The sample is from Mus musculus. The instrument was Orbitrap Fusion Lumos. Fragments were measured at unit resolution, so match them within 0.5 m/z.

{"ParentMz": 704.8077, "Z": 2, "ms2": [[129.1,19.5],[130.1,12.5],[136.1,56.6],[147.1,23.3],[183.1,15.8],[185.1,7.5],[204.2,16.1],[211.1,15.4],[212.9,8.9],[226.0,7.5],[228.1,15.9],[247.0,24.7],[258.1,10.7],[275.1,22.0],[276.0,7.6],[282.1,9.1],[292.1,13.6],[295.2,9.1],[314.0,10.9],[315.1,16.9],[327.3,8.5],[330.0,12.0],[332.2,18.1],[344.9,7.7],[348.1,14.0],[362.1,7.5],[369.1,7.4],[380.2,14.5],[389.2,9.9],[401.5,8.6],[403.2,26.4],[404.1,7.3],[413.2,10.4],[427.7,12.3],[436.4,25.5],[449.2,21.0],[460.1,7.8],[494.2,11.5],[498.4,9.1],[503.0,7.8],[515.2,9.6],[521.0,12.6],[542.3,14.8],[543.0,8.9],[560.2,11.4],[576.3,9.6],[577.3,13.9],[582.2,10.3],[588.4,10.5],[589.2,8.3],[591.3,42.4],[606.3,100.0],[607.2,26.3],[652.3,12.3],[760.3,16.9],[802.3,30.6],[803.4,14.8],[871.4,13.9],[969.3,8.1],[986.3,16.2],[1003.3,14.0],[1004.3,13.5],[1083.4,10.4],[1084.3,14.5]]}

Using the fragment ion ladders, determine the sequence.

Precursor m/z = 704.8077, charge = 2+, neutral mass = 1407.601 Da.

y ladder as read from the C-terminus, with water plus a proton (19.018) as the base:
y1 147.1: +128.1 = K/Q
y2 275.1: +128.0 = K/Q
y3 362.1: +87.0 = S
y4 449.2: +87.1 = S
y5 577.3: +128.1 = K/Q
y7 802.3: +225.0 = possibly K/Q + P (order not shown)
y? 969.3: +167.0 = an open gap
y? 1084.3: +115.0 = D
Intact peptide (MH+) less the final y ion: 324.3 = an open gap

b ladder from the N-terminus, baseline proton = 1.007:
b2 228.1: +227.1 = possibly A + R, or K/Q + V, or L/I + N (order not shown)
b? 607.2: +379.1 = an open gap

b 228.1 plus y 1084.3 differs from the neutral mass plus two protons by 97.2 = P

Putting the steps together: [227.1 Da]PD[167.0 Da][225.0 Da](K/Q)SS(K/Q)(K/Q). This is not a full sequence.

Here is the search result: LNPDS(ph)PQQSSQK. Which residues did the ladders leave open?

227.1: LN, 227.127 by calculation
167.0: S(ph), 166.998 by calculation
225.0: PQ, 225.111 by calculation
Peptide mass: 1407.603 Da (calculated).

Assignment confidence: 99%
Ion assignments: 147.1: y1; 275.1: y2; 362.1: y3; 449.2: y4; 577.3: y5; 802.3: y7; 969.3: y8; 1084.3: y9; 591.3: y10^2+; 228.1: b2; 607.2: b5; 129.1: y1-H2O; 258.1: y2-NH3; 871.4: y8-H3PO4; 436.4: y8-H3PO4^2+; 1083.4: y10-H3PO4; 211.1: b2-NH3; 606.3: b6-H3PO4; 803.4: y7 isotope